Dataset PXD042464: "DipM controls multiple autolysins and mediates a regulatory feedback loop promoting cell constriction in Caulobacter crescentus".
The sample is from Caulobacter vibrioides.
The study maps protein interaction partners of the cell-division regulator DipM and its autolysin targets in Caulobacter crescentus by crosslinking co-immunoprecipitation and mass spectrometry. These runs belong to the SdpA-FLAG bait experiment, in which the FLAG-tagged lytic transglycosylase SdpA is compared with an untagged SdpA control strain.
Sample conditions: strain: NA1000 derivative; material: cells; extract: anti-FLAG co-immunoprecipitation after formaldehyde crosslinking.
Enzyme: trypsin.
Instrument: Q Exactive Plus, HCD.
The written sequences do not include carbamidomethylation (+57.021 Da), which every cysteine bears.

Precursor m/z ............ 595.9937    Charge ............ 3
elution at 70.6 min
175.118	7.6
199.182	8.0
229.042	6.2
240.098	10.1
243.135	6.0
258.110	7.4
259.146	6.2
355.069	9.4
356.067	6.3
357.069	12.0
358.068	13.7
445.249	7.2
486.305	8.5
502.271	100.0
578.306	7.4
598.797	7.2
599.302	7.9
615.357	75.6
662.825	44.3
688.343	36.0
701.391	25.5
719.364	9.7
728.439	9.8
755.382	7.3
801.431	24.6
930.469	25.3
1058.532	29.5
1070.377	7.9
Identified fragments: 502.271 is y5; 615.357 is y6; 688.343 is b6; 1058.532 is b9; 930.469 is b8; 801.431 is b7; 240.098 is int(EQ-H2O); 728.439 is y7; 175.118 is y1; 258.110 is int(EQ); 445.249 is y4; 243.135 is int(LE)
Proposed peptides:
  GREMTILEQLLGNVGR (high)
Modified residues: none; Elemental formula: C75H132N24O24S; Calculated mass: 1784.9567 Da; Precursor mass error: +1.4 ppm; Explained intensity: 64%; Protein: Beta-barrel assembly machine (BAM) protein BamE (bamE, A0A0H3C826); Location: 127-142; Organism: Caulobacter vibrioides; Order not fixed by the main ion series: G1-I6, N13-G15